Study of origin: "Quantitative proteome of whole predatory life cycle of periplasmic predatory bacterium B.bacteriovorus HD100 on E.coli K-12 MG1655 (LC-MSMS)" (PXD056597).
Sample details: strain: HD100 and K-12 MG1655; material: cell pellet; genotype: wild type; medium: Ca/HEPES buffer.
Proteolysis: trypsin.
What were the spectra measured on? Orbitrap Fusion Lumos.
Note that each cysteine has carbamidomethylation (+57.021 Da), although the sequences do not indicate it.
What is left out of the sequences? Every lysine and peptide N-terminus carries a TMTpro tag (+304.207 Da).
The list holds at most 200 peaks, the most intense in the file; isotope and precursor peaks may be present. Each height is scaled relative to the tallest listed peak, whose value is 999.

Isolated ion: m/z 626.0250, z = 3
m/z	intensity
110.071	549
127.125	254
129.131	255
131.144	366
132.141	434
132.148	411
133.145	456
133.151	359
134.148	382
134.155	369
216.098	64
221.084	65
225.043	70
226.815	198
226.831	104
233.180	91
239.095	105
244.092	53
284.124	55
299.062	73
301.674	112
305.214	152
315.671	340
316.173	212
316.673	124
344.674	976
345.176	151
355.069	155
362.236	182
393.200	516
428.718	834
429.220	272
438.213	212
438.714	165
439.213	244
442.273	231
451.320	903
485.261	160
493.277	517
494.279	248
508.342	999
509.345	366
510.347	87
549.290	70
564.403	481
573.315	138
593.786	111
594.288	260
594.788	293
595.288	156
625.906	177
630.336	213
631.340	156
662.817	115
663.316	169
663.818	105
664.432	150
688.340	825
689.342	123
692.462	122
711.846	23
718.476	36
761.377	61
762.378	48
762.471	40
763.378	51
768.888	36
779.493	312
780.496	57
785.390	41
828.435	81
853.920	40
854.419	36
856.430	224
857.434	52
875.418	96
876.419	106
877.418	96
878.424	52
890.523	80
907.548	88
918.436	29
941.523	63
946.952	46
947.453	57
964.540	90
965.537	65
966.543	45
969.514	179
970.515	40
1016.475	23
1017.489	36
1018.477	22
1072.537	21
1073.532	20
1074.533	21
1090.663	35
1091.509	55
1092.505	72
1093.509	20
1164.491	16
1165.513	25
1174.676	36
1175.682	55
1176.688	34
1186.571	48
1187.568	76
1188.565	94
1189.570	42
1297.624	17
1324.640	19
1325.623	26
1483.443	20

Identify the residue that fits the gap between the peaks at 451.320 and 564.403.
The step is 113.083; leucine or isoleucine (L/I) has residue mass 113.084 and matches it.

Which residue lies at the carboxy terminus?
Residue: lysine (K).

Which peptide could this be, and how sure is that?
- HMDPALQSQLK (high, 99%)

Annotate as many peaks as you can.
110.071 -> immonium H | 127.125 -> tag reporter | 129.131 -> tag reporter | 131.144 -> tag reporter | 132.141 -> tag reporter | 132.148 -> tag reporter | 133.145 -> tag reporter | 133.151 -> tag reporter | 134.148 -> tag reporter | 134.155 -> tag reporter | 216.098 -> int. QS | 284.124 -> int. DPA | 305.214 -> intact tag | 344.674 -> b3^2 | 345.176 -> b3^2 13C | 393.200 -> b4^2 | 428.718 -> b5^2 | 429.220 -> b5^2 13C | 442.273 -> b1 | 451.320 -> y1 | 485.261 -> b6^2 | 549.290 -> b7^2 | 564.403 -> y2 | 573.315 -> b2 | 688.340 -> b3 | 689.342 -> b3 13C | 692.462 -> y3 | 762.471 -> y4-NH3 | 779.493 -> y4 | 780.496 -> y4 13C | 785.390 -> b4 | 828.435 -> a5 | 856.430 -> b5 | 857.434 -> b5 13C | 890.523 -> y5-NH3 | 907.548 -> y5 | 941.523 -> a6 | 969.514 -> b6 | 970.515 -> b6 13C
Another precursor seems to contribute: GMHMNPVDHPLGGGEGVGK, charge 4, m/z 625.08; its peaks: 493.277 -> b2 | 508.342 -> y2 | 630.336 -> b3 | 664.432 -> y4 | 761.377 -> b4 | 875.418 -> b5 | 964.540 -> y8 | 1174.676 -> y10 | 1186.571 -> b8